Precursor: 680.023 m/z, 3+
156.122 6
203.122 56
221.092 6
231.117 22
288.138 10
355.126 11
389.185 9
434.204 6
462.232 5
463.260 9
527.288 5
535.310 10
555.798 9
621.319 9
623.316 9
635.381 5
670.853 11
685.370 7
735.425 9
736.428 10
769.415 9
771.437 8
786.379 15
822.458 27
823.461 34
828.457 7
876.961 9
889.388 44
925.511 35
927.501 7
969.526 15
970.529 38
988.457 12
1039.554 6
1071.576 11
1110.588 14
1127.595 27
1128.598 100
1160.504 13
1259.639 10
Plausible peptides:
1) N[Deamidated]GIPLKADEATSSEIHNLK - low
Precursor neutral mass: 2037.047 Da
Peak labels:
927.501,y8
876.961,y16(2+)
735.425,y6-H2O
822.458,y7-H2O

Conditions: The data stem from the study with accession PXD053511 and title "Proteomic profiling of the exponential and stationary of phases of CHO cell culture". The biological source of the sample is Cricetulus griseus. Conditions of this sample: strain: CHO-K1GS (non-antibody producing); material: cell pellet; medium: CD FortiCHO with 4 mM L-glutamine; treatment: cycloheximide before harvest; dose: 100 µg/ml for 5 min; time: 96 h (exponential phase). The sample was digested using trypsin. Acquired on Orbitrap Eclipse with HCD.